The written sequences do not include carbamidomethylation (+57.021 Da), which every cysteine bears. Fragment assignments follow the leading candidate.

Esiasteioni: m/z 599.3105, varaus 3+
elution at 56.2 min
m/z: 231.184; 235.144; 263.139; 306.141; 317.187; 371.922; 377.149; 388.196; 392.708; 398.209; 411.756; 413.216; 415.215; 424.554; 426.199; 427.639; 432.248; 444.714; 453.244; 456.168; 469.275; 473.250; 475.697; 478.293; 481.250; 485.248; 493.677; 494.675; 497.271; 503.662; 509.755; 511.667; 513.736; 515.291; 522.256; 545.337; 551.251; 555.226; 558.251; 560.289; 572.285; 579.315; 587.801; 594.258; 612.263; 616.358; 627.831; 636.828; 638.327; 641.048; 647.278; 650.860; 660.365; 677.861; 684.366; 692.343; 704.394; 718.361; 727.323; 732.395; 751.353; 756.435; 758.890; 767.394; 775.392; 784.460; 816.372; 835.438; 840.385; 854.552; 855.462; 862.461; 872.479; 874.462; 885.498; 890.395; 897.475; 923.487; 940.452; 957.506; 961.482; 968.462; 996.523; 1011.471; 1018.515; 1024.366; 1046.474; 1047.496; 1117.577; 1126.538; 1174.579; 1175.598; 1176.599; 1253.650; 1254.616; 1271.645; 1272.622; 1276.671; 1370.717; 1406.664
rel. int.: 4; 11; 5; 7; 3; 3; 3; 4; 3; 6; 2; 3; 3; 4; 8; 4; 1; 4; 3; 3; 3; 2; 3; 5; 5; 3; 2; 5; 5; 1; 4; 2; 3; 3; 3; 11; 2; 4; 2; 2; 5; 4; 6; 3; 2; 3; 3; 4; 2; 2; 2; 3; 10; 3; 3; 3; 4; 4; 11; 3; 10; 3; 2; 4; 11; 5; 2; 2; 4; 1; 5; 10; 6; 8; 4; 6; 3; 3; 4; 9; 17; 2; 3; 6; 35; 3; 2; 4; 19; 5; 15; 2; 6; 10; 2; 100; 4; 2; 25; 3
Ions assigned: 235.144: a2, 263.139: b2, 388.196: y6(2+), 398.209: a3, 426.199: b3, 432.248: y3, 481.250: y8(2+), 497.271: int PGVGSV, 509.755: y9(2+), 545.337: y4, 587.801: y11(2+), 627.831: y12-17(2+), 660.365: y5, 758.890: y14-17(2+), 767.394: y14(2+), 775.392: y6, 835.438: b8, 874.462: y7, 961.482: y8, 1018.515: y9, 1117.577: y10, 1174.579: y11, 1253.650: y12-18, 1254.616: y12-17, 1271.645: y12, 1370.717: y13
Best match: YVYVPGVGSVDDIREK
ID confidence: 99%
Molecular formula: C81H126N20O26
Explained intensity: 55%
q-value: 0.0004
Order not shown by the fragments: Y1-V2, R14-K16

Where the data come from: Proteolysis: trypsin. Acquisition was done on timsTOF Pro.